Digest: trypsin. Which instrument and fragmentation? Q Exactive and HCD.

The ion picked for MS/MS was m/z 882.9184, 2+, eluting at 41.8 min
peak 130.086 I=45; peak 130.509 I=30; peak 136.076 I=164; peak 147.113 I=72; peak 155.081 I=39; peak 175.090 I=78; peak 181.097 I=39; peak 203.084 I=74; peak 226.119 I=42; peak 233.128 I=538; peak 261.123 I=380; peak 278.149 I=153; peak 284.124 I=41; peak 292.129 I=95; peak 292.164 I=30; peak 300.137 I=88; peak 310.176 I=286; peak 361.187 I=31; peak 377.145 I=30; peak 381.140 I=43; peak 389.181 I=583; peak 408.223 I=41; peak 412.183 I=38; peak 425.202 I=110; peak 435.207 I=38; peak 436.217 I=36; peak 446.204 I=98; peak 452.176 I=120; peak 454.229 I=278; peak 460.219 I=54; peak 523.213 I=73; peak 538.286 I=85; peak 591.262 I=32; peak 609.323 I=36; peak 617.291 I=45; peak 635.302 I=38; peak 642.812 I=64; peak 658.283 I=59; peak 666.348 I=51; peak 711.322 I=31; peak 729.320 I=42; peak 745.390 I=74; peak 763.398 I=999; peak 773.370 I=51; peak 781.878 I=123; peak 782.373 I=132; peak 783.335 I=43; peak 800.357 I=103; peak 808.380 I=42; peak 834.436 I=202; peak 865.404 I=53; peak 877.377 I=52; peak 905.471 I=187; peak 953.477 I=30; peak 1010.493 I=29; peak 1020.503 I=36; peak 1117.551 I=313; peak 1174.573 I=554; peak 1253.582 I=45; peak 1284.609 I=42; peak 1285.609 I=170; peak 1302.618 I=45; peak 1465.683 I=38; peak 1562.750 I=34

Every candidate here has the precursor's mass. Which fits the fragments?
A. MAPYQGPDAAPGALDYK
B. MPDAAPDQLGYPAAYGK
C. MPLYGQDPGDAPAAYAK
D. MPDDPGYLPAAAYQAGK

A.

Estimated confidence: confident
Identified fragments: 130.086 [y1-NH3], 136.076 [imm Y], 147.113 [y1], 155.081 [internal GP], 175.090 [a2], 203.084 [b2], 226.119 [internal APG], 233.128 [internal PY-CO], 261.123 [internal PY], 284.124 [internal PDA], 292.129 [internal YQ], 292.164 [y2-H2O], 300.137 [b3], 310.176 [y2], 389.181 [internal PYQ], 425.202 [y3], 446.204 [internal PYQG], 454.229 [internal PGALD], 460.219 [internal APYQ], 538.286 [y4], 591.262 [b5], 609.323 [y5], 617.291 [internal PGALDY], 642.812 [y13-H2O^2], 658.283 [internal PYQGPD], 666.348 [y6], 745.390 [y7-H2O], 763.398 [y7], 773.370 [y15-NH3^2], 781.878 [y15^2], 782.373 [y15^2 M+1], 834.436 [y8], 905.471 [y9], 1020.503 [y10], 1117.551 [y11], 1174.573 [y12], 1285.609 [y13-NH3], 1465.683 [y14], 1562.750 [y15]